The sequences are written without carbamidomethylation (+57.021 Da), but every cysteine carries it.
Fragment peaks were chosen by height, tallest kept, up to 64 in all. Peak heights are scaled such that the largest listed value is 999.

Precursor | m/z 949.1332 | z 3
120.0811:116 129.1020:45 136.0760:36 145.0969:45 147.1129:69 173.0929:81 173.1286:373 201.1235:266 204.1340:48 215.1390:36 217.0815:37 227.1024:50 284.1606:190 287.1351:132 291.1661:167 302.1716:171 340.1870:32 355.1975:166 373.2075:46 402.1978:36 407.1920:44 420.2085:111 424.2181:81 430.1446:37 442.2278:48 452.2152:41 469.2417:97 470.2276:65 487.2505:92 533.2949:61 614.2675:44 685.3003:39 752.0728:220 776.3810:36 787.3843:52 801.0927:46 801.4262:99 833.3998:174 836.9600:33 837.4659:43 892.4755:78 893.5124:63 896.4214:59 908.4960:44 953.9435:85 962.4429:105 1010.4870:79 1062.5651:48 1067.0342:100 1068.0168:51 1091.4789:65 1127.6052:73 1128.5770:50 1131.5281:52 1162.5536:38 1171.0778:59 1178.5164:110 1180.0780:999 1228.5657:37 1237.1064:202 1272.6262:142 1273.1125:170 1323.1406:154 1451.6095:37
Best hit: SLTANPELIDRLACLSEEGNEIESGK
Reliability: 99%
Runners-up: -
Mods: only the fixed ones | Formula: C118H197N33O46S | Theoretical neutral mass: 2844.3811 Da | Cleavages seen: 18 of 25 | Organism: Homo sapiens | Precursor neutral mass: 2844.378 Da | Residues whose order the peaks leave open: S1-L2, P6-E7, R11-L15, N20-E21
Annotation: 147.1129 -> y1; 204.1340 -> y2; 291.1661 -> y3; 420.2085 -> y4; 533.2949 -> y5; 776.3810 -> y7; 833.3998 -> y8; 962.4429 -> y9; 1091.4789 -> y10; 1178.5164 -> y11; 896.4214 -> y16 2+; 953.9435 -> y17 2+; 1010.4870 -> y18 2+; 1067.0342 -> y19 2+; 1180.0780 -> y21 2+; 1237.1064 -> y22 2+; 1272.6262 -> y23 2+; 1323.1406 -> y24 2+; 201.1235 -> b2; 302.1716 -> b3; 373.2075 -> b4; 487.2505 -> b5; 129.1020 -> y1-H2O; 402.1978 -> y4-H2O; 1171.0778 -> y21-H2O 2+; 284.1606 -> b3-H2O; 355.1975 -> b4-H2O; 469.2417 -> b5-H2O; 470.2276 -> b5-NH3; 173.1286 -> a2; 145.0969 -> int(TA-CO); 173.0929 -> int(TA); 215.1390 -> int(LT); 217.0815 -> int(SE); 227.1024 -> int(PE); 287.1351 -> int(TAN); 340.1870 -> int(PEL)

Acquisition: The sample material stems from Homo sapiens. Experimental condition: material: colorectal tissue, microdissected cells (FFPE); clinical group: cancer. Proteolysis: trypsin. Fragmentation by HCD.